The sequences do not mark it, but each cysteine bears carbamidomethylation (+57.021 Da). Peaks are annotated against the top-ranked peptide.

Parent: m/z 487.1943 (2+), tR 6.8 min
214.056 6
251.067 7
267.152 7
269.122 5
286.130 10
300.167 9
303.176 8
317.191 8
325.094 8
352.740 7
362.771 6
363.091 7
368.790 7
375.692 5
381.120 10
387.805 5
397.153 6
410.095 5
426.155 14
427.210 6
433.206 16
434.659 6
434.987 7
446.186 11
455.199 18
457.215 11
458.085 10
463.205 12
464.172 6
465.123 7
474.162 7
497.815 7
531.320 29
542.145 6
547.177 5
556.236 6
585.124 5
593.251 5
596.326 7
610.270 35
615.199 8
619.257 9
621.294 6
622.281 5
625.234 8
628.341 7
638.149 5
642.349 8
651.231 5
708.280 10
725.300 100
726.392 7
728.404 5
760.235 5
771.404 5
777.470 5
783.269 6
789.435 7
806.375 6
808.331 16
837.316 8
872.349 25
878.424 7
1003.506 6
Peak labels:
| m/z | ion |
|---|---|
| 303.18 | y2 |
| 463.21 | y3 |
| 610.27 | y4 |
| 725.30 | y5 |
| 446.19 | y3-NH3 |
| 593.25 | y4-NH3 |
| 708.28 | y5-NH3 |
| 808.33 | y6-CH4SO |
Sequences that fit:
1) TM(ox)DFCQR (99%)
Theoretical neutral mass: 972.3793 Da; Taxon: Bos taurus; Neutral mass: 972.374 Da

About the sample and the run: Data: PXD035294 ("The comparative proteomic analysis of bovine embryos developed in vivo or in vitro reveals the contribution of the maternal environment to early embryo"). The sample was prepared from Bos taurus. The proteins had been digested by trypsin. Source instrument: timsTOF.